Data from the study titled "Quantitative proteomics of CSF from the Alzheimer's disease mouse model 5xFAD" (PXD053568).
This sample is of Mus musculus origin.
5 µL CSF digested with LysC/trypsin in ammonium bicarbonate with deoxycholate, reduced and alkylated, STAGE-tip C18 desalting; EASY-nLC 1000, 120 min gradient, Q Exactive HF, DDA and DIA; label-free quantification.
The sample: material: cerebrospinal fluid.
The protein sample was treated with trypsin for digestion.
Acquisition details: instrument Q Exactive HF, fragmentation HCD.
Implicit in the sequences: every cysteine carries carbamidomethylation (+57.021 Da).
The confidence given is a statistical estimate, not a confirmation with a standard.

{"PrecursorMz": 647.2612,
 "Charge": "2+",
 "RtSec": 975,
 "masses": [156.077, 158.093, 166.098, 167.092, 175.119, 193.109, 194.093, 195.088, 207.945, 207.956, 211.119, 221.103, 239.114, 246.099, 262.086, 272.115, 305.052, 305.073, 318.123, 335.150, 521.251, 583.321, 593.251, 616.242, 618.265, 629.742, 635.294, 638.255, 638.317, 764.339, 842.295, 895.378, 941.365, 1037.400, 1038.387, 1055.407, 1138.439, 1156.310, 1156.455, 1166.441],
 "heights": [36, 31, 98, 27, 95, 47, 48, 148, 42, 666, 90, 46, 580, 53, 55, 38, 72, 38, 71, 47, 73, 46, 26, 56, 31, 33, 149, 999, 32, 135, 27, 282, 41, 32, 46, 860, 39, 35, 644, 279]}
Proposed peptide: HTCMENSVCR, probability 99%
Modifications: only the fixed ones | Theoretical neutral mass: 1292.5060 Da | Precursor error: +1.4 ppm | Intensity explained: 71% | Backbone bonds with an ion: 8 of 9 | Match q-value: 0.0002 | Order taken from the database: S7-V8
Peak identities: 175.119 y1; 335.150 y2; 521.251 y4; 635.294 y5; 764.339 y6; 895.378 y7; 1055.407 y8; 1156.455 y9; 239.114 b2; 158.093 y1-NH3; 318.123 y2-NH3; 618.265 y5-NH3; 1037.400 y8-H2O; 1038.387 y8-NH3; 1138.439 y9-H2O; 221.103 b2-H2O; 842.295 b7-H2O; 941.365 b8-H2O; 211.119 a2; 638.255 prec-H2O++; 262.086 TC internal